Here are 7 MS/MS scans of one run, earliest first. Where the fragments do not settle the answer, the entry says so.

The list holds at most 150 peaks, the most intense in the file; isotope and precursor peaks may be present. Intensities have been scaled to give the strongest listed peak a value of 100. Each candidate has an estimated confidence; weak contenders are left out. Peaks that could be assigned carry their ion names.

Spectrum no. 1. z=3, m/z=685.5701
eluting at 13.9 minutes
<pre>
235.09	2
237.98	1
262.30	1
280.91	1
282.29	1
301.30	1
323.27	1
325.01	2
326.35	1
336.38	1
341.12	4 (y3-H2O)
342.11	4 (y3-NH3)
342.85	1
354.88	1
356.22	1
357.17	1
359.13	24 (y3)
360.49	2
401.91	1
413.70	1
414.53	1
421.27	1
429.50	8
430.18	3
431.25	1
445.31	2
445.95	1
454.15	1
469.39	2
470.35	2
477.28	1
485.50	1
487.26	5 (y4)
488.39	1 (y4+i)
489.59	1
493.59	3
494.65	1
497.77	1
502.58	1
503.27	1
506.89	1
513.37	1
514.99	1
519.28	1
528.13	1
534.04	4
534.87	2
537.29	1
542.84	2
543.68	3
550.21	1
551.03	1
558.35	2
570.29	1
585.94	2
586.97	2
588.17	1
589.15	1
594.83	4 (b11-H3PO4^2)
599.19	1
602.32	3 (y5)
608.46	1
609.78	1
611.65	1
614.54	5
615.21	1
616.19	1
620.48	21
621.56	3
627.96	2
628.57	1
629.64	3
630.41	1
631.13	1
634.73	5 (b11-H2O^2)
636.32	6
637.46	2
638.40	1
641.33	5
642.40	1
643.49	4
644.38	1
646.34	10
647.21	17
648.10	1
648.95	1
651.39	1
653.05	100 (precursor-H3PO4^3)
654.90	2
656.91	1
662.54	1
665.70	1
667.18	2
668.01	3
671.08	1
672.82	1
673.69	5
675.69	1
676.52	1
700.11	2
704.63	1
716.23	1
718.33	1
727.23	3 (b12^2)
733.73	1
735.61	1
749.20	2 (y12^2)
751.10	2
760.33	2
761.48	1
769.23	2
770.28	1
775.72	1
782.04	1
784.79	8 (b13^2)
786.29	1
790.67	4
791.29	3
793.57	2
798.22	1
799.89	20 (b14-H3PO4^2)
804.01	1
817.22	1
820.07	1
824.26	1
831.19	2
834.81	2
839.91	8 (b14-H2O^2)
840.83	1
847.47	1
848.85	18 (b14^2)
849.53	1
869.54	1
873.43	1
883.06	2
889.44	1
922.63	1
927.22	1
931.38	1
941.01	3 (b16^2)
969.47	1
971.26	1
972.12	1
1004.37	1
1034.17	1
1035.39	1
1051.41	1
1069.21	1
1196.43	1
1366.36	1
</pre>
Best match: SGRQESDEDS[+79.9663]DS[+79.9663]DQPSR
Confidence in the match: moderate, 75%
Also possible: SGRQES[+79.9663]DEDSDS[+79.9663]DQPSR [very weak, 15%]
The site of the modification is ambiguous.
Protein: RNA polymerase-associated protein CTR9 homolog (Ctr9, Q62018)

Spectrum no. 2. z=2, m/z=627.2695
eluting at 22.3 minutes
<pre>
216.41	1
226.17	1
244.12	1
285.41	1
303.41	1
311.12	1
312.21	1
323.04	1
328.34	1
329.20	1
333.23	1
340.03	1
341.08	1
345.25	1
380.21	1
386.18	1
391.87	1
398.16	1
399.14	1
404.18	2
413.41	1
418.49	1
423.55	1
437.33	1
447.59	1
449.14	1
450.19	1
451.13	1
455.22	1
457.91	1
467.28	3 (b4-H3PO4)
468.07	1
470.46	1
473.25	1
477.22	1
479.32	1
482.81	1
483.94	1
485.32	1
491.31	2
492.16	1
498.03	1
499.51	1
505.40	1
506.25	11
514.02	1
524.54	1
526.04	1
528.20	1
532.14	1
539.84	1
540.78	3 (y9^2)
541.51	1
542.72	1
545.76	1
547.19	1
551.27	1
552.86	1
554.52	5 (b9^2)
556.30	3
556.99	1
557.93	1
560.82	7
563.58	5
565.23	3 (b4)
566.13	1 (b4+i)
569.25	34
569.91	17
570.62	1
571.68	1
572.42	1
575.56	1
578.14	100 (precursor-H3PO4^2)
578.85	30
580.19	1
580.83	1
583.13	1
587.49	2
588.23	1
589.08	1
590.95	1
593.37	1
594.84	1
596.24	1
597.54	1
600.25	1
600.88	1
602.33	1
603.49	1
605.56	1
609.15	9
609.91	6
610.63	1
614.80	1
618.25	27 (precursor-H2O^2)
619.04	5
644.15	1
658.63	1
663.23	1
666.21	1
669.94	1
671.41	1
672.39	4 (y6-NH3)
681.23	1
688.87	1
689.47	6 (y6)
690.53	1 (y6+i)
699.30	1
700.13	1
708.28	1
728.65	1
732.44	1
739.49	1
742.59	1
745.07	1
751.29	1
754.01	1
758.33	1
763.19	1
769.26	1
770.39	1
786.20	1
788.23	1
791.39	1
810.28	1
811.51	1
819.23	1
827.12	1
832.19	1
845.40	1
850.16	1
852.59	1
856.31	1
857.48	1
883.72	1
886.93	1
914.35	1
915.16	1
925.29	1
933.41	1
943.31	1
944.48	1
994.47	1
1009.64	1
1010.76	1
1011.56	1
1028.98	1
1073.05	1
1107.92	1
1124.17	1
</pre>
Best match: [+42.0106]-MHSS[+79.9663]PTSTRK
Confidence in the match: strong, 90%
Also possible: -
Protein: Dynein axonemal intermediate chain 4 (Dnai4, E9PYY5)

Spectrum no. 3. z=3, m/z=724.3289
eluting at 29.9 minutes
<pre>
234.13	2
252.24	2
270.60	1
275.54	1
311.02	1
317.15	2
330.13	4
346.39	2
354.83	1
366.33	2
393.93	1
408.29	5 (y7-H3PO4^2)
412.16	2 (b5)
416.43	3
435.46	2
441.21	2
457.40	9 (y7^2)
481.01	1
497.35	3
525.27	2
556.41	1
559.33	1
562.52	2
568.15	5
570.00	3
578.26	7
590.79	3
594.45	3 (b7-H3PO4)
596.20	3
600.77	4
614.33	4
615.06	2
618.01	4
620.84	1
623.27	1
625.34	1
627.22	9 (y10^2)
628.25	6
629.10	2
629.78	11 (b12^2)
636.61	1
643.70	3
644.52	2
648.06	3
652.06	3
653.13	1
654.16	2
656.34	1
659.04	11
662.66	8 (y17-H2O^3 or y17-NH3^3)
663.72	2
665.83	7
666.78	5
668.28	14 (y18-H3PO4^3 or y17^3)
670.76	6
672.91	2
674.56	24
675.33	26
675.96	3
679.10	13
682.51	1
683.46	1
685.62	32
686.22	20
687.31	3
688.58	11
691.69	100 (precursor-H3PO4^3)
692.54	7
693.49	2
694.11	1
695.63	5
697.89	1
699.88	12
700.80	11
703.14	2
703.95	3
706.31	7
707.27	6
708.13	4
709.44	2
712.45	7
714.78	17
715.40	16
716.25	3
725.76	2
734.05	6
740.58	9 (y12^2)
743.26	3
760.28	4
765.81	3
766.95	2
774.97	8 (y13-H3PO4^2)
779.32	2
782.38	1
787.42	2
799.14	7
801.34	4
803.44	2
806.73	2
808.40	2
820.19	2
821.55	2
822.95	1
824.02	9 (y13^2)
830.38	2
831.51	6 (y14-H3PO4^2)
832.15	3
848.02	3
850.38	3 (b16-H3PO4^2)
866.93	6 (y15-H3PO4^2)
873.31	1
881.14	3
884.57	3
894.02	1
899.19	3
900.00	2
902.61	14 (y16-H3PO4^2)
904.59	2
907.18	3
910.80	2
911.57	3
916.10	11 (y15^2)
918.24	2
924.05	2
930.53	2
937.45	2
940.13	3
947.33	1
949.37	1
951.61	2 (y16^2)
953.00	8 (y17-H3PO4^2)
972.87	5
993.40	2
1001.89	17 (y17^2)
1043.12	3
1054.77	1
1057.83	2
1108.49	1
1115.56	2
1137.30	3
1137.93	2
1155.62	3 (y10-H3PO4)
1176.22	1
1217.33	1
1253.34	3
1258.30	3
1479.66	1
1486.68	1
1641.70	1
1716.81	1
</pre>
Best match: APTAALS[+79.9663]PEPQDS[+79.9663]KEDVKK
Confidence in the match: very strong, 99%
Also possible: -

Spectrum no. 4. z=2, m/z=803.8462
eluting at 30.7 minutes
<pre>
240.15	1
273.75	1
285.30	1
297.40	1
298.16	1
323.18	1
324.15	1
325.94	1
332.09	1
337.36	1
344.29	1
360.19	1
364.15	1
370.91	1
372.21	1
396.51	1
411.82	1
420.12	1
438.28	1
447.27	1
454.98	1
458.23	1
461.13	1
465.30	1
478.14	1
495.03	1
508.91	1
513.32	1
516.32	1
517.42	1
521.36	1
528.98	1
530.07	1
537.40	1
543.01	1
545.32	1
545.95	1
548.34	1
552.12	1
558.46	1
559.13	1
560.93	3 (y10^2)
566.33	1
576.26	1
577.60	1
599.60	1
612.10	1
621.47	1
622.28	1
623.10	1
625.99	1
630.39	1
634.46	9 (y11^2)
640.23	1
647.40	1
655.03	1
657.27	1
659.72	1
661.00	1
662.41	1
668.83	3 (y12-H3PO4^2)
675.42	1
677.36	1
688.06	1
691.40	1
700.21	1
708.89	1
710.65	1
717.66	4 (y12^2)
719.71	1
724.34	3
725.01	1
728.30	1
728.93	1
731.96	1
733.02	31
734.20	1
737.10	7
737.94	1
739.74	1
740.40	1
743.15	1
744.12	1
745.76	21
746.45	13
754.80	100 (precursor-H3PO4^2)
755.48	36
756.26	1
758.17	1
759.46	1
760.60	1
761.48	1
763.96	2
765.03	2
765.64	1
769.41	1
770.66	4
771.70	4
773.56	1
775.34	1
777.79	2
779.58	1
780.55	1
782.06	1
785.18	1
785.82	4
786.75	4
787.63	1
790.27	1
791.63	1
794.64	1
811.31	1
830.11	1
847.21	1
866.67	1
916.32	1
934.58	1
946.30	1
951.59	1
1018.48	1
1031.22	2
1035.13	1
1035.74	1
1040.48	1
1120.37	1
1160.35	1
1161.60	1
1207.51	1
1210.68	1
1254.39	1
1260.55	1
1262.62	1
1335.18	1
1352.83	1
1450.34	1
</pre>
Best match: ATS[+79.9663]FSSVRDESNAR
Confidence in the match: moderate, 80%
Also possible: -

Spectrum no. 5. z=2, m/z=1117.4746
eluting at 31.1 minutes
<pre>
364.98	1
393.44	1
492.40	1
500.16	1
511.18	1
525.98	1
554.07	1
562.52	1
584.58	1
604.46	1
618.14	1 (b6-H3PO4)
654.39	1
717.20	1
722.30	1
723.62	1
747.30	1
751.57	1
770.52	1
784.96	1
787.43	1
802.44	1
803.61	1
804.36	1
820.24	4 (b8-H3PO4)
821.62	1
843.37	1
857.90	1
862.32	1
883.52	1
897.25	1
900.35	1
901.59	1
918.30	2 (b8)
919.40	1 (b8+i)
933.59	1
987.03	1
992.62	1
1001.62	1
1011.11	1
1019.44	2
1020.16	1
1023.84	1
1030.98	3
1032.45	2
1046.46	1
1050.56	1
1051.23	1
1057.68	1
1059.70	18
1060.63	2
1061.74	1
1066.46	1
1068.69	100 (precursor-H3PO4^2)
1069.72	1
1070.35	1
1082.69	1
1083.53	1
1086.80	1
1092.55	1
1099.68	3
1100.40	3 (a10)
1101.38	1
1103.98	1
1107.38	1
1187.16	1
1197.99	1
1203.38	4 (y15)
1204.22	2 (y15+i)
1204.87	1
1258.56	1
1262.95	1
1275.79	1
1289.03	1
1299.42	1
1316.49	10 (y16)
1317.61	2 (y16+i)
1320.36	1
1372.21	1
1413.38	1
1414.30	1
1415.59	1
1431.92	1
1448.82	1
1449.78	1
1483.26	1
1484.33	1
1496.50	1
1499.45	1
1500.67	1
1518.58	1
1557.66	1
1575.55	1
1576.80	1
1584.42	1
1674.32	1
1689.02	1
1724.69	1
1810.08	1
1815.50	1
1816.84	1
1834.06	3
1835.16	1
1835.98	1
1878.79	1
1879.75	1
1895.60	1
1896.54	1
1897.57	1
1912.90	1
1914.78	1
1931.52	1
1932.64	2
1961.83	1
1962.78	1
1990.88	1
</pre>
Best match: TRAYS[+79.9663]GSDLPSGTGSGGGGADGAR
Confidence in the match: very weak, 25%
Also possible: T[+79.9663]RAYSGSDLPSGTGSGGGGADGAR [very weak, 20%]; TRAYSGS[+79.9663]DLPSGTGSGGGGADGAR [very weak, 10%]
The site of the modification is ambiguous.

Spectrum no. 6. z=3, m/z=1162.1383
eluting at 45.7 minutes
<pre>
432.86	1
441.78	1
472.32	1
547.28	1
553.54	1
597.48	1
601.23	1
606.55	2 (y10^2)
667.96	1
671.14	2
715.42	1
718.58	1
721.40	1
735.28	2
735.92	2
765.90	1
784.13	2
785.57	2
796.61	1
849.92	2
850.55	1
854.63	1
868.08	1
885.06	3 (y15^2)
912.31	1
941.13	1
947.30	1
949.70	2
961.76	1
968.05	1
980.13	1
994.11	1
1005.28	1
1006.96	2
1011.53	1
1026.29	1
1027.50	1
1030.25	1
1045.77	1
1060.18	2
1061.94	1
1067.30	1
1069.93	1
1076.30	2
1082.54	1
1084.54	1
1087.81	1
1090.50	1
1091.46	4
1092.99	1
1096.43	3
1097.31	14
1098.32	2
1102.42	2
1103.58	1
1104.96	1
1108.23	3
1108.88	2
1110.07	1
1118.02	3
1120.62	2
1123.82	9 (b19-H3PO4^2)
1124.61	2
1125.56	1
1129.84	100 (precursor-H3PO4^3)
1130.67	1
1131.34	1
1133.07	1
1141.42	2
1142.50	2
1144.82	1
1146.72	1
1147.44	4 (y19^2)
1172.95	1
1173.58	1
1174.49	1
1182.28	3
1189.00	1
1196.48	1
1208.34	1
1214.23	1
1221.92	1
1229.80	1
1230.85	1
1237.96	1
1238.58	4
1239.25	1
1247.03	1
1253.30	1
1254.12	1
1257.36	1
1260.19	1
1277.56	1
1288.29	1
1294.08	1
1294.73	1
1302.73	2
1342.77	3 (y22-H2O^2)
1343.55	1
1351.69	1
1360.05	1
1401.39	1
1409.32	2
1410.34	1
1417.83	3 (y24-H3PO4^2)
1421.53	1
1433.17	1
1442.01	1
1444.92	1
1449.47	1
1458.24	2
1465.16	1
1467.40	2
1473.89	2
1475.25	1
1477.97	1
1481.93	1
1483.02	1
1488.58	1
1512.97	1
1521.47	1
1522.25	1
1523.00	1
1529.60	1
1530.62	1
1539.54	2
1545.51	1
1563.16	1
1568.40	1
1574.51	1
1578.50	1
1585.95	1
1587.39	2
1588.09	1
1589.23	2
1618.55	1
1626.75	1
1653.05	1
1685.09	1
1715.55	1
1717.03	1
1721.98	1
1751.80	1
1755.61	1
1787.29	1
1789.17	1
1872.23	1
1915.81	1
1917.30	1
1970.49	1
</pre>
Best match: M[+15.9949]YLEDDELS[+79.9663]NS[+79.9663]NEAEVEEAEEREHLLSK
Confidence in the match: moderate, 75%
Also possible: M[+15.9949]YLEDDELS[+79.9663]NSNEAEVEEAEEREHLLS[+79.9663]K [very weak, 10%]; M[+15.9949]YLEDDELSNS[+79.9663]NEAEVEEAEEREHLLS[+79.9663]K [very weak, 5%]
The site of the modification is ambiguous.
Protein: Synaptonemal complex protein 2 (Sycp2, Q9CUU3)

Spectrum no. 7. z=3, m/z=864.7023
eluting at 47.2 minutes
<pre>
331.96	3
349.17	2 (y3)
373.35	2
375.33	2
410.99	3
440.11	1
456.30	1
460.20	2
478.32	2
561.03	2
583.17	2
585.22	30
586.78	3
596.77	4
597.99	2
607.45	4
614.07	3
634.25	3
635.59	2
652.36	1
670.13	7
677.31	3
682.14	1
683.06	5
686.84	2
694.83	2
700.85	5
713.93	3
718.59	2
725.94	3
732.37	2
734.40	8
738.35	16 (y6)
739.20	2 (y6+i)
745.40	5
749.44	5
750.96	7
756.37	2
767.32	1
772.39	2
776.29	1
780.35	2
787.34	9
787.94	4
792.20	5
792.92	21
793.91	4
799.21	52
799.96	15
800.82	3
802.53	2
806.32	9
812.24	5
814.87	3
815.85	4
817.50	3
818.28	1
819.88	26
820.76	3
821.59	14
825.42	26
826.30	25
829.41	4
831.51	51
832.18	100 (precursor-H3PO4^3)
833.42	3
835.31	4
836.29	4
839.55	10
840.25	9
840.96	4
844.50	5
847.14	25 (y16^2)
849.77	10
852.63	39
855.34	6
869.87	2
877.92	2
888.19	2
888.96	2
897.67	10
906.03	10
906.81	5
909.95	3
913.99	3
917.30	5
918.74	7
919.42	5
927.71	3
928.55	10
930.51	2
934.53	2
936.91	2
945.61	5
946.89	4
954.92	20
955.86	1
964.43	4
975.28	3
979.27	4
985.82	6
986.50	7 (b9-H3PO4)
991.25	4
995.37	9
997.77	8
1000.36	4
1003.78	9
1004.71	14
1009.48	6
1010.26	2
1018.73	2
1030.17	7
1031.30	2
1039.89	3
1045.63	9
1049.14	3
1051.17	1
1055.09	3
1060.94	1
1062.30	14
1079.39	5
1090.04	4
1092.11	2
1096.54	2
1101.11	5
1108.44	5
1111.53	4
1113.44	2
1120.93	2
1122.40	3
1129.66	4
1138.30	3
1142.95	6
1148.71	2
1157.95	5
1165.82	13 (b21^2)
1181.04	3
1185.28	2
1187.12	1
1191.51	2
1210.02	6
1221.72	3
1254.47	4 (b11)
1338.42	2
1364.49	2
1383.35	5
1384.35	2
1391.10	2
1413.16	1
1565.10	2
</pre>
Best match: IREC[+57.0215]S[+79.9663]SSSPVAEAEGTIMEESSR
Confidence in the match: very weak, 30%
Also possible: IREC[+57.0215]SSS[+79.9663]SPVAEAEGTIMEESSR [very weak, 25%]; IREC[+57.0215]SSSS[+79.9663]PVAEAEGTIMEESSR [very weak, 20%]; IREC[+57.0215]SS[+79.9663]SSPVAEAEGTIMEESSR [very weak, 20%]
The site of the modification is ambiguous.
Protein: E3 ubiquitin-protein ligase UBR2 (Ubr2, Q6WKZ8)

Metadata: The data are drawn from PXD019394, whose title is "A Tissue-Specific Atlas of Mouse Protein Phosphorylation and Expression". Species sampled: Mus musculus. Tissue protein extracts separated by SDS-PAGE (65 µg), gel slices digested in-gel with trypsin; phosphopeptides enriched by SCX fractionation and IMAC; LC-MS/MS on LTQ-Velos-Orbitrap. Recorded for this sample: run type: fraction series; material: testis; extract: phosphopeptides, SCX-IMAC enrichment; fraction: 9. Proteins were cut into peptides with trypsin. Fragmentation = CID. The fragment scans are low resolution (about ±0.5 m/z).